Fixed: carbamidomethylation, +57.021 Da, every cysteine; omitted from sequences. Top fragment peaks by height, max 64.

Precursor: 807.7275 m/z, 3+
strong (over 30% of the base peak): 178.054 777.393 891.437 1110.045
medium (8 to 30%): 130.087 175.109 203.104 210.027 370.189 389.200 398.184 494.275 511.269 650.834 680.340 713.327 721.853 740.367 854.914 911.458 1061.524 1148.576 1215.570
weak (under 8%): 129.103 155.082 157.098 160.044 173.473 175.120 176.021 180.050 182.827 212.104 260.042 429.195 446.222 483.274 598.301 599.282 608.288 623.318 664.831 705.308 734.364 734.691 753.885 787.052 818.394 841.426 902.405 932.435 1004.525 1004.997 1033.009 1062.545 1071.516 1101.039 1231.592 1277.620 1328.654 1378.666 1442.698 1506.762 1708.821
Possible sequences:
* TTPGGWISDKTESGINPGEGYVR	99%
Mods: none
Formula: C105H161N29O37
Matched intensity: 62%
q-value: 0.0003
From protein: LL-diaminopimelate aminotransferase (dapC, Q1Q3U7)
Position in protein: 348-370
Species: Kuenenia stuttgartiensis
Measured neutral mass: 2420.161 Da
Order not fixed by the main ion series: P3-G4, G5-W6, S8-D9, S13-G14, G20-V22
Peak identities:
175.120,y1
494.275,y4
623.318,y5
680.340,y6
777.393,y7
389.200,y7^2
891.437,y8
446.222,y8^2
1004.525,y9
1148.576,y11
1277.620,y12
1378.666,y13
1506.762,y14
753.885,y14^2
1708.821,y16
854.914,y16^2
911.458,y17^2
1033.009,y19^2
1110.045,y21^2
740.367,y21^3
203.104,b2
1101.039,y21-H2O^2
175.109,a2
155.082,int. PG
212.104,int. NP
398.184,int. PGGW
511.269,int. PGGWI
598.301,int. PGGWIS

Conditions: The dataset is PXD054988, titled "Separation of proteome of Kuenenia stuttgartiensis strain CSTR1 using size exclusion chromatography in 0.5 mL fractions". The sample under study is from Candidatus Kuenenia stuttgartensis. Protein cleavage by trypsin. The spectra come from Orbitrap Fusion, and fragmentation was by HCD.